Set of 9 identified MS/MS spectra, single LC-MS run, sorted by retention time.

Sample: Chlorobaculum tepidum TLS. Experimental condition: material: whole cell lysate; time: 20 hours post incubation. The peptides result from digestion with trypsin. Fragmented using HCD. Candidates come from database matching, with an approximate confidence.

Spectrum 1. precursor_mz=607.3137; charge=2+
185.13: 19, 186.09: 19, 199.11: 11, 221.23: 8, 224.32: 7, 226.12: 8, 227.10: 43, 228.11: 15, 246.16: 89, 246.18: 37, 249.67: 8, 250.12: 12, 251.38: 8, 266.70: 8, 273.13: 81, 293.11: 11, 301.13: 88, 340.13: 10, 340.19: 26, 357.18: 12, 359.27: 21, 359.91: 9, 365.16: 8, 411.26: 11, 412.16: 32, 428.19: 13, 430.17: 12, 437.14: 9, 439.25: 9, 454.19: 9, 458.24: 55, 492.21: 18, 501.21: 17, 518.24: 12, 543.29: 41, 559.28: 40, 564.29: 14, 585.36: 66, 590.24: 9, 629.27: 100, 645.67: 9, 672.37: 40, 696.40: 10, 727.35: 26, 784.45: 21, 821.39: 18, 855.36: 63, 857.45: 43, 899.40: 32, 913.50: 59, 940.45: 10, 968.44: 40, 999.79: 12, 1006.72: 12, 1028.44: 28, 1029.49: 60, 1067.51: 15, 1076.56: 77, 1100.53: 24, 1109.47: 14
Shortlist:
  HYEAQPELVK	99%
Theoretical neutral mass: 1212.6139 Da; Precursor mass error: -0.9 ppm; Bonds covered: 8 of 9
Interpreted peaks:
199.11 internal-PE-CO
226.12 internal-QP
227.10 internal-PE
246.18 y2+
273.13 a2+
293.11 internal-YE
301.13 b2+
340.19 internal-PEL
359.27 y3+
412.16 b3-H2O+
428.19 b7++
430.17 b3+
439.25 internal-PELV
492.21 internal-YEAQ
501.21 b4+
585.36 y5+
629.27 b5+
696.40 y6-NH3+
784.45 y7+
855.36 b7+
913.50 y8+
940.45 a8+
968.44 b8+
1067.51 b9+
1076.56 y9+
Likely co-fragmented peptide: LAGDGQLTPDAR/2 at m/z 607.31, with b2+ 185.13, y2+ 246.16, b4+ 357.18, y4+ 458.24, y5+ 559.28, y6+ 672.37, y8+ 857.45, y10+ 1029.49, y11+ 1100.53

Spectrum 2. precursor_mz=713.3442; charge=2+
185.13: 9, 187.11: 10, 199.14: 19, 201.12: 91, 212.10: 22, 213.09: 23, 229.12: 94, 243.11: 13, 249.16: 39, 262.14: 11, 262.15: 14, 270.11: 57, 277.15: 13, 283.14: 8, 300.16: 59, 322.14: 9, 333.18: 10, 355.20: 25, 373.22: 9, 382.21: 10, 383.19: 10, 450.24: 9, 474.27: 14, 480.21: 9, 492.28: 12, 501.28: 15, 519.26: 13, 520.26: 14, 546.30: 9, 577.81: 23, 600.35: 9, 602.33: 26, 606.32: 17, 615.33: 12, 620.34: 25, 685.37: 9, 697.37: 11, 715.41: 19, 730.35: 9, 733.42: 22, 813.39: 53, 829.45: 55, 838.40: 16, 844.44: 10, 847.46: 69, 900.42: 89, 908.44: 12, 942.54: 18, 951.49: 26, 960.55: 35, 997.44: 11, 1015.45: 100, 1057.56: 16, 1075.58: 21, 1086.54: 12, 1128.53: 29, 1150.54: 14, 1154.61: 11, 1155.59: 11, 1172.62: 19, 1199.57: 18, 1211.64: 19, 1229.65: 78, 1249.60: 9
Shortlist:
  IYNQLM[Oxidation]QWADK	90%
Theoretical neutral mass: 1424.6758 Da; Precursor mass error: -1.4 ppm; Bonds covered: 4 of 10
Interpreted peaks:
249.16 a2+
262.14 y2+
277.15 b2+
333.18 y3+
519.26 b4+
730.35 y6-CH4SO+
Likely co-fragmented peptide: DLAIDSPYNTYR/2 at m/z 714.34, with b2+ 229.12, b3+ 300.16, y6+ 813.39, y7+ 900.42, y8+ 1015.45, y9+ 1128.53, y10+ 1199.57

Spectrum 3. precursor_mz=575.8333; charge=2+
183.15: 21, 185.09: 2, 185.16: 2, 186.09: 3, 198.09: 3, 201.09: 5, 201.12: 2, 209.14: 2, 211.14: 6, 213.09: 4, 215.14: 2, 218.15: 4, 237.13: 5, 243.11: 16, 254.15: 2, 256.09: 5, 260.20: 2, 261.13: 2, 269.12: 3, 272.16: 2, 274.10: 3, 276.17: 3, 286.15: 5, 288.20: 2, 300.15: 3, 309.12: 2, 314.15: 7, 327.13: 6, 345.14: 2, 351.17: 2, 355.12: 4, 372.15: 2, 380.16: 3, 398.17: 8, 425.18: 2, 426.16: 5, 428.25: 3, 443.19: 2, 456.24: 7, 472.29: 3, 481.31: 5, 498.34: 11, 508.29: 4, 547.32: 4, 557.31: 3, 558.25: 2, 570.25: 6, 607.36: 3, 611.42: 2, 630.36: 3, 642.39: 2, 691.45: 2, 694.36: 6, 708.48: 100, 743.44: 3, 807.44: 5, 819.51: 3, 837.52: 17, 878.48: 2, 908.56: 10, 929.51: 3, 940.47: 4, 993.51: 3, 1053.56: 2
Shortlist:
  AGNAEPLPILR	99%
Theoretical neutral mass: 1149.6506 Da; Precursor mass error: +1.3 ppm; Bonds covered: 6 of 10
Interpreted peaks:
183.15 internal-PL-CO
186.09 internal-NA
201.09 internal-AE
211.14 internal-PL
243.11 b3+
286.15 a4+
288.20 y2+
314.15 b4+
372.15 internal-GNAE
425.18 b5-H2O+
426.16 b5-NH3+
443.19 b5+
481.31 y4-NH3+
498.34 y4+
611.42 y5+
691.45 y6-NH3+
708.48 y6+
819.51 y7-H2O+
837.52 y7+
908.56 y8+
Likely co-fragmented peptide: GTDAIM[Oxidation]WTIK/2 at m/z 576.29, with y2+ 260.20, b3+ 274.10, b4+ 345.14, y4+ 547.32, y5+ 694.36, y6+ 807.44, y7+ 878.48, y8+ 993.51

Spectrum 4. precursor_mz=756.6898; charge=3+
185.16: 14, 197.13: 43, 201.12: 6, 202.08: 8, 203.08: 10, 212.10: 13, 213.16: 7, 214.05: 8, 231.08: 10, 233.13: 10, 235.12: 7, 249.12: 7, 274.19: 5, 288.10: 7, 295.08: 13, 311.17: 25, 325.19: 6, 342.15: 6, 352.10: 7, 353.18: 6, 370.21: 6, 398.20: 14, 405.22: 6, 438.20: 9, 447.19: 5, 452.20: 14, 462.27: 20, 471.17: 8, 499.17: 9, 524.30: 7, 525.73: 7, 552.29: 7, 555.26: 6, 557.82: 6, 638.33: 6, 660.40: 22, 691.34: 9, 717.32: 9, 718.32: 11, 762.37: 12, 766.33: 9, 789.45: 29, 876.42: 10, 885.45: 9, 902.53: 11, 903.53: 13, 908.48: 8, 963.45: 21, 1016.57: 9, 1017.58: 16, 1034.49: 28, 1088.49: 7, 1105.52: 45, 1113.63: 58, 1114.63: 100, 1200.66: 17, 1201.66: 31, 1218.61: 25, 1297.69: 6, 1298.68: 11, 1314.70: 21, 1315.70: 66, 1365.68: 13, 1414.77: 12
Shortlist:
  M[Oxidation]M[Oxidation]GFPIGHFIAASNANDSVTR	99%
Theoretical neutral mass: 2267.0463 Da; Precursor mass error: +0.5 ppm; Bonds covered: 13 of 20
Interpreted peaks:
231.08 b2-CH4SO+
288.10 b3-CH4SO+
295.08 b2+
342.15 internal-GHF
352.10 b3+
405.22 internal-PIGH
452.20 b8++
462.27 y4+
471.17 a4+
499.17 b4+
525.73 b9++
552.29 internal-PIGHF
691.34 y6+
762.37 y7+
766.33 b7+
876.42 y8+
885.45 y17++
963.45 y9+
1034.49 y10+
1088.49 y11-NH3+
1105.52 y11+
1218.61 y12+
1365.68 y13+

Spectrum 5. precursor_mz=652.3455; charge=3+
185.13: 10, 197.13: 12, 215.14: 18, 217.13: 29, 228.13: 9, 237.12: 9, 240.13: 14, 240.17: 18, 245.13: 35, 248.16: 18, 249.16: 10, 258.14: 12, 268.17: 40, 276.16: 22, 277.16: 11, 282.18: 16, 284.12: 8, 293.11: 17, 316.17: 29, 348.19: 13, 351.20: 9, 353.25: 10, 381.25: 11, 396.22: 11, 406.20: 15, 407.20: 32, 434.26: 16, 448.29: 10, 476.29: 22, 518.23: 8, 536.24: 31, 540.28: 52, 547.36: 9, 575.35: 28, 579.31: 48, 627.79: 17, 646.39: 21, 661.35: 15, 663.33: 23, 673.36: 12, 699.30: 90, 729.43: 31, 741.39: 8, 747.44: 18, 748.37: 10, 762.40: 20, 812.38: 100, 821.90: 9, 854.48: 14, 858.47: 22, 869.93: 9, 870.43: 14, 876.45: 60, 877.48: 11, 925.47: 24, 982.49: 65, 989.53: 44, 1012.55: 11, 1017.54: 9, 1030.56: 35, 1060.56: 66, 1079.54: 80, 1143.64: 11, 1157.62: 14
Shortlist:
  KSFIVATEPGILYEMEK	99%
Theoretical neutral mass: 1954.0122 Da; Precursor mass error: +1.3 ppm; Bonds covered: 12 of 16
Interpreted peaks:
249.16 internal-LY-CO
258.14 y2-H2O+
268.17 internal-PGI
276.16 y2+
277.16 internal-LY
284.12 internal-EPG
293.11 internal-YE
348.19 internal-SFI
381.25 internal-PGIL
406.20 internal-LYE
407.20 y3+
448.29 a4+
476.29 b4+
518.23 y4-H2O+
536.24 y4+
540.28 y9++
547.36 a5+
575.35 b5+
646.39 b6+
673.36 internal-PGILYE
699.30 y5+
729.43 b7-H2O+
747.44 b7+
812.38 y6+
858.47 b8-H2O+
925.47 y7+
982.49 y8+
1012.55 b10-H2O+
1030.56 b10+
1079.54 y9+
1143.64 b11+

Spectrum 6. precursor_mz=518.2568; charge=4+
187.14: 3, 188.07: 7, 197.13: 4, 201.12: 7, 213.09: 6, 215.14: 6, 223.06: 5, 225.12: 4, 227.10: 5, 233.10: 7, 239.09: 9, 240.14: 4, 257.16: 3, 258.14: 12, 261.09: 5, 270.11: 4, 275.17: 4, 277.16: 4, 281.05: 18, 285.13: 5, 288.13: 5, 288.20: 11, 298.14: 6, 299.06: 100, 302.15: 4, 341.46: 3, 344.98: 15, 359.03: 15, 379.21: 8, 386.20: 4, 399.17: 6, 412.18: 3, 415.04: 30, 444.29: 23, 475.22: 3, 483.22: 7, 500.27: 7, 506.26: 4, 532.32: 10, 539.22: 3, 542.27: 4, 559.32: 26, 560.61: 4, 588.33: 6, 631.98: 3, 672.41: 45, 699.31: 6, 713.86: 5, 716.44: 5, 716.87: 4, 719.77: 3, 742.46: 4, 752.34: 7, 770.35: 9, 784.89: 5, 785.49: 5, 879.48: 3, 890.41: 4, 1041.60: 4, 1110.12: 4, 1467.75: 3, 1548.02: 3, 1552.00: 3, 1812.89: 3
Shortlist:
  MELQHFFEEYKALEQK	90%
Theoretical neutral mass: 2068.9928 Da; Precursor mass error: +2.5 ppm; Bonds covered: 5 of 15
Interpreted peaks:
233.10 a2+
257.16 y2-H2O+
258.14 y2-NH3+
261.09 b2+
275.17 y2+
386.20 y3-H2O+
500.27 y4-NH3+
588.33 y5+
716.44 y6+
784.89 y12++
Likely co-fragmented peptide: WTPEANAILDGIVR/3 at m/z 518.95, with b2+ 288.13, y4+ 444.29, y5+ 559.32, y6+ 672.41, b6+ 699.31, b7+ 770.35, y7+ 785.49

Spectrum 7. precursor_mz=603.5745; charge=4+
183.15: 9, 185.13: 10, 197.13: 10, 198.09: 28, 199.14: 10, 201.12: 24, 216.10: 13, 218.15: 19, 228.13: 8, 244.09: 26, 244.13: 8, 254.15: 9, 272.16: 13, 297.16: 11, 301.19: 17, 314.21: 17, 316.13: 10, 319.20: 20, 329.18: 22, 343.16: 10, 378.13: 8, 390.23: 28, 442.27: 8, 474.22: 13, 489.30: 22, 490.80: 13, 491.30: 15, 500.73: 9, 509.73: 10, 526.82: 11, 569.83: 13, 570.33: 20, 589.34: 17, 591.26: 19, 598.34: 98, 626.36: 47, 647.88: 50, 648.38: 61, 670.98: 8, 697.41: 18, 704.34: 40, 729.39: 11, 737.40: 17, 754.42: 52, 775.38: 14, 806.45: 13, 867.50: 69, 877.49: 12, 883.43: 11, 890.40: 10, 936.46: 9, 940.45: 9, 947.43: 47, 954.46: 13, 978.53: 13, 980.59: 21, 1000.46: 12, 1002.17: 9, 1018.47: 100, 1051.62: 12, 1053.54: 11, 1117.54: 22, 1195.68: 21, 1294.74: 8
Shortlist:
  KM[Oxidation]WELADGAVVGSALLQHVATAK	99%
Theoretical neutral mass: 2410.2679 Da; Precursor mass error: +0.4 ppm; Bonds covered: 18 of 22
Interpreted peaks:
185.13 internal-LA
198.09 internal-GSA-H2O
199.14 internal-VV
201.12 y2-NH3+
216.10 internal-GSA
218.15 y2+
228.13 internal-GAV
244.09 internal-ADG
244.13 internal-VGS
254.15 internal-SAL-H2O
272.16 internal-SAL
301.19 y3-H2O+
316.13 internal-WE
319.20 y3+
329.18 internal-GSAL
343.16 internal-DGAV
390.23 y4+
474.22 b8++
489.30 y5+
490.80 y9++
491.30 y9++ iso1
500.73 b9-H2O++
509.73 b9++
569.83 y11++
589.34 y12-H2O++
591.26 b4+
598.34 y12++
626.36 y6+
647.88 y13++
648.38 y13++ iso1
697.41 y14++
704.34 b5+
737.40 y7-NH3+
754.42 y7+
775.38 b6+
867.50 y8+
883.43 b8-CH4SO+
890.40 b7+
947.43 b8+
954.46 b9-CH4SO+
980.59 y9+
1000.46 b9-H2O+
1018.47 b9+
1051.62 y10+
1053.54 b10-CH4SO+
1117.54 b10+
1195.68 y12+
1294.74 y13+

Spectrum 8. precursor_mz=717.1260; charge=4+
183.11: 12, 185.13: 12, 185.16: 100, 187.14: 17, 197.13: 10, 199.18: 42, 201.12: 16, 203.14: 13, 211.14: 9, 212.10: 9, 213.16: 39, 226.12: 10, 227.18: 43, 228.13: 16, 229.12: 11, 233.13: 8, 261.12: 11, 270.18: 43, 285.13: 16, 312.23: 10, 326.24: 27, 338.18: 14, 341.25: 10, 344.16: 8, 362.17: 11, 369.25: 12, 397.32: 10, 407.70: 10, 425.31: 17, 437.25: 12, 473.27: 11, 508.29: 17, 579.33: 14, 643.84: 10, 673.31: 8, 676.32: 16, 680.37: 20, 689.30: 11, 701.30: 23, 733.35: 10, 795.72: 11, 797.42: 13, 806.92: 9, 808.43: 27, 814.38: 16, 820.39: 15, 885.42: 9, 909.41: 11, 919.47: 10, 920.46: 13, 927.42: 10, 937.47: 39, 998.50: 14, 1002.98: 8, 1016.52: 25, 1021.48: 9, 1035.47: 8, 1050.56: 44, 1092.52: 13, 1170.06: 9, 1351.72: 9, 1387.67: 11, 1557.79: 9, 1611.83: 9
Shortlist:
  VIGVLNM[Oxidation]TDVLHAVEELPVHDDHIAL	90%
Theoretical neutral mass: 2864.4742 Da; Precursor mass error: +0.2 ppm; Bonds covered: 9 of 25
Interpreted peaks:
185.13 y2-H2O+
185.16 a2+
203.14 y2+
213.16 b2+
270.18 b3+
341.25 a4+
369.25 b4+
701.30 internal-PVHDDH
820.39 y7+
919.47 y8+
998.50 y9-H2O+
1016.52 y9+
1387.67 y12+
1557.79 y14+

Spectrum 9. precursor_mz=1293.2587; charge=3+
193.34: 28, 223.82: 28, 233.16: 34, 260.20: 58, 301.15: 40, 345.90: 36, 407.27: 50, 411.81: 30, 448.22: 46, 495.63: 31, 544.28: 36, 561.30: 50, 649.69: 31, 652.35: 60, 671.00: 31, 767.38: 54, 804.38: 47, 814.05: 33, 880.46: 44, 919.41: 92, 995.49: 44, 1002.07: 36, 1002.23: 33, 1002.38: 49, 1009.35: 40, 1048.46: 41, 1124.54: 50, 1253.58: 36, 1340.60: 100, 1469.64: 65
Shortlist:
  LFTQAPGTYGSQIDELVEDSAWESEEDLDNMFIK	90%
Theoretical neutral mass: 3876.7564 Da; Precursor mass error: -0.5 ppm; Bonds covered: 11 of 33
Interpreted peaks:
233.16 a2+
260.20 y2+
301.15 internal-TQA
407.27 y3+
448.22 internal-FTQA
544.28 b5-NH3+
561.30 b5+
652.35 y5+
767.38 y6+
880.46 y7+
995.49 y8+
1124.54 y9+
1253.58 y10+
1340.60 y11+
1469.64 y12+